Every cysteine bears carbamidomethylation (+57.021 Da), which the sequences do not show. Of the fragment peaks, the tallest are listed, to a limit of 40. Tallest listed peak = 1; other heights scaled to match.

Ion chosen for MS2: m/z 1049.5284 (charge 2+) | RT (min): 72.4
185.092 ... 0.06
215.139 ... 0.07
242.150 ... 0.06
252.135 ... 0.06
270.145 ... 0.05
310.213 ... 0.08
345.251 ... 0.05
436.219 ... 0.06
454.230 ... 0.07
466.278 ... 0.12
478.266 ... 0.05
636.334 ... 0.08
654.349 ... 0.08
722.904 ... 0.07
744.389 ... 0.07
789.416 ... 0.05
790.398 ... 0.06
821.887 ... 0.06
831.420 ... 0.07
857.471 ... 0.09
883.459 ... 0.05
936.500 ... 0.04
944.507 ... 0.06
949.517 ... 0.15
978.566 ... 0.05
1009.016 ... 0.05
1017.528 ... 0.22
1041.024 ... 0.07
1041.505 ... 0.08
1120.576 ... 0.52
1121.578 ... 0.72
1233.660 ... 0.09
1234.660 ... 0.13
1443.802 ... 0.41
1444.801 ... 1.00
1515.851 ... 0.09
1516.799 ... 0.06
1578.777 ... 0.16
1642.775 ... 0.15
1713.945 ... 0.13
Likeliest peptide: LTLQPVDNSTISLQM[+15.9949]GTNK, carrying a sodium ion in place of a proton (+21.982 Da) at an undetermined site 0.40
Observed mass: 2097.042 Da
Peak identities:
m/z 1017.528: prec-CH4SO²⁺
m/z 1578.777: y15-CH4SO
m/z 1642.775: y15
m/z 310.213: b3-H2O
m/z 1041.024: prec-NH3²⁺
m/z 215.139: b2
m/z 821.887: y15²⁺
m/z 789.416: b7

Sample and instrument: The sample comes from Homo sapiens. The sample: material: anti-Flag immunoprecipitate from whole-cell lysate; extract: Flag affinity pull-down, SDS-PAGE gel bands. Proteolytic enzyme: trypsin. Acquisition details: instrument Q Exactive HF, fragmentation HCD.